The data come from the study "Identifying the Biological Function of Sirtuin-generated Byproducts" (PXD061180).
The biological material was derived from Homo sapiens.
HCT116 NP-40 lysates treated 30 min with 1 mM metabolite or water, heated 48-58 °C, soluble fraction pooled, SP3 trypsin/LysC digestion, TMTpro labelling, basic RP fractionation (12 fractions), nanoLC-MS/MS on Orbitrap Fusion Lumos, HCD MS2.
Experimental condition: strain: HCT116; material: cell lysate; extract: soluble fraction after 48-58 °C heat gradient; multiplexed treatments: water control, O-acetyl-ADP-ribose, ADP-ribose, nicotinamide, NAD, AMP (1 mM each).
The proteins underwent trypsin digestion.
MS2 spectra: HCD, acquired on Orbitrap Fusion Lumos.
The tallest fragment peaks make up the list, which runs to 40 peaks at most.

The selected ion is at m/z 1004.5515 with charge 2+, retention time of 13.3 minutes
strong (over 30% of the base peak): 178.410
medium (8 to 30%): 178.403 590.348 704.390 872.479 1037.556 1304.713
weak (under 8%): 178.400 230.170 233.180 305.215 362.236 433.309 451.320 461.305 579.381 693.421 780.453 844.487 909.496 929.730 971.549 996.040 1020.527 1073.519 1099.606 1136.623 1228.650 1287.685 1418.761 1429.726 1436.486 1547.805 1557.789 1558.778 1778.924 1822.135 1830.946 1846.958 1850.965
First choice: [TMTpro]-GVENPAVQESNQK[TMTpro]
Est. probability: 0.99
Close rivals: none
Elemental formula: C73[13C]14H144N20[15N]4O29
Calculated monoisotopic mass: 2007.0882 Da
Precursor mass error: +0.1 ppm
Matched intensity: 50%
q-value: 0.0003
Neutral mass: 2007.088 Da
Interpreted peaks:
451.320: y1
579.381: y2
693.421: y3
780.453: y4
909.496: y5
1037.556: y6
1136.623: y7
1304.713: y9
1418.761: y10
1547.805: y11
362.236: b1
461.305: b2
590.348: b3
704.390: b4
872.479: b6
971.549: b7
1099.606: b8
1228.650: b9
1429.726: b11
1557.789: b12
1020.527: y6-17
1287.685: y9-17
433.309: a2
844.487: a6
996.040: p-17(2+)
305.215: cleaved tag